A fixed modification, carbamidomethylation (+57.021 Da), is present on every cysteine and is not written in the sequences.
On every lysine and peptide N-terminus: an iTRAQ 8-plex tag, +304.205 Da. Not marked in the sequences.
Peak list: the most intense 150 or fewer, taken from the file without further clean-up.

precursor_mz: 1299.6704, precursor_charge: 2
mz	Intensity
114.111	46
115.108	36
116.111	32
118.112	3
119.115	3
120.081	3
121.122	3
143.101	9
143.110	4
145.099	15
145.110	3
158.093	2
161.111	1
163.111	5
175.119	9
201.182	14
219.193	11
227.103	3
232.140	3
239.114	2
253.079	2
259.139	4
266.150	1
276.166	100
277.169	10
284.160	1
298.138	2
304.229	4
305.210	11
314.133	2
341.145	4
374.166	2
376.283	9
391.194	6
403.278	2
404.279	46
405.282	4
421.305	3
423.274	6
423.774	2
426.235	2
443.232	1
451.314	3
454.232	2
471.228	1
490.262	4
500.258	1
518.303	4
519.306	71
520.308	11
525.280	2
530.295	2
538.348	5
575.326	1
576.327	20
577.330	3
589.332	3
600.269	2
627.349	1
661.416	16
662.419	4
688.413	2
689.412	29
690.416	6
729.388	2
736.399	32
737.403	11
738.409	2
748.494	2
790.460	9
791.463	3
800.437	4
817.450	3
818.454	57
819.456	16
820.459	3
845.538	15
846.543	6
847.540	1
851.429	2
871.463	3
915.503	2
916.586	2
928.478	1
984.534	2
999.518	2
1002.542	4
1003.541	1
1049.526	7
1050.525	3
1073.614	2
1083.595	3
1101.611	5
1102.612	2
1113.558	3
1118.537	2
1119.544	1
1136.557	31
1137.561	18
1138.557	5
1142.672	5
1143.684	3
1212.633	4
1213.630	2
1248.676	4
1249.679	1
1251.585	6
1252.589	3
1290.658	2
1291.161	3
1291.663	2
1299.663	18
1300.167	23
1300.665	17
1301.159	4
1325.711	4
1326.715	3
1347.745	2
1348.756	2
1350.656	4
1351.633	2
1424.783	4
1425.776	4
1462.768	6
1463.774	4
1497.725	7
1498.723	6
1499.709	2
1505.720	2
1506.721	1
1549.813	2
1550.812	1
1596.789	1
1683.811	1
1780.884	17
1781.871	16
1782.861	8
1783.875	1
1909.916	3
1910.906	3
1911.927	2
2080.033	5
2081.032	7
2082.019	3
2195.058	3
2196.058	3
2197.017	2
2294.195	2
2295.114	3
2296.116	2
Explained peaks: 175.119 (y1 +R), 276.166 (y2 +T), 391.194 (y3 +D), 490.262 (y4 +V), 589.332 (y5 +V), 736.399 (y6 +F), 851.429 (y7 +D), 1049.526 (y9 +PT), 1136.557 (y10 +S), 1251.585 (y11 +D), 1350.656 (y12 +V), 1497.725 (y13 +F), 1596.789 (y14 +V), 1683.811 (y15 +S), 1780.884 (y16 +P), 1909.916 (y17 +E), 2080.033 (y19 +GL), 2195.058 (y20 +D), 404.279 (b1 +V), 519.306 (b2 +D), 576.327 (b3 +G), 689.412 (b4 +L), 818.454 (b5 +E), 915.503 (b6 +P), 1002.542 (b7 +S), 1101.611 (b8 +V), 1248.676 (b9 +F), 1347.745 (b10 +V), 1462.768 (b11 +D), 1549.813 (b12 +S), 158.093 (y1-NH3), 259.139 (y2-NH3), 374.166 (y3-NH3), 1118.537 (y10-H2O), 800.437 (b5-H2O), 984.534 (b7-H2O), 1083.595 (b8-H2O), 376.283 (a1), 661.416 (a4), 790.460 (a5), 1073.614 (a8), 1290.658 (precursor-H2O^2+), 1299.663 (precursor^2+), 227.103 (EP internal), 266.150 (PSV-H2O internal), 284.160 (PSV internal), 314.133 (EPS internal), 530.295 (PSVFV internal), 114.111 (reporter ion), 115.108 (reporter ion), 116.111 (reporter ion), 118.112 (reporter ion), 119.115 (reporter ion), 121.122 (reporter ion), 277.169 (y2 isotope), 405.282 (b1 isotope), 520.308 (b2 isotope), 577.330 (b3 isotope), 662.419 (a4 isotope), 690.416 (b4 isotope), 737.403 (y6 isotope), 738.409 (y6 2nd isotope), 791.463 (a5 isotope), 819.456 (b5 isotope), 820.459 (b5 2nd isotope), 1003.541 (b7 isotope), 1050.525 (y9 isotope), 1102.612 (b8 isotope), 1119.544 (y10-H2O isotope), 1137.561 (y10 isotope), 1138.557 (y10 2nd isotope), 1249.679 (b9 isotope), 1252.589 (y11 isotope), 1291.161 (precursor-H2O^2+ isotope), 1291.663 (precursor-H2O^2+ 2nd isotope), 1300.167 (precursor^2+ isotope), 1300.665 (precursor^2+ 2nd isotope), 1301.159 (precursor^2+ 3rd isotope), 1348.756 (b10 isotope), 1463.774 (b11 isotope), 1498.723 (y13 isotope), 1550.812 (b12 isotope), 1910.906 (y17 isotope), 2081.032 (y19 isotope), 2082.019 (y19 2nd isotope), 2196.058 (y20 isotope)
Possible sequences:
  VDGLEPSVFVDSPTDFVVDTR, probability 99%
Chemical formula: C109[13C]7H180N27[15N]O39 | Monoisotopic mass: 2597.3168 Da | Backbone bonds with an ion: 19 of 20 | From protein: Putative filamin-A isoform X3 (C7M84_021887, A0A423U897) | Residues: 721-741 | Organism: Penaeus vannamei | Neutral mass: 2597.326 Da | Order taken from the database: P13-T14

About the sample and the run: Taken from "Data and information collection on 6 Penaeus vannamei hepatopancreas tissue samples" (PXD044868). The sample was taken from Penaeus vannamei. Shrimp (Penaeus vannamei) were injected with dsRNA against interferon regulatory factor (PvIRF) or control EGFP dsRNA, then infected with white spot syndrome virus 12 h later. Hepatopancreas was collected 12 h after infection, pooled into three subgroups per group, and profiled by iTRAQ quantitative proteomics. Conditions of this sample: material: hepatopancreas; treatment: white spot syndrome virus infection; time: 12 h post infection. Proteins were proteolysed with trypsin. Acquired on Q Exactive HF.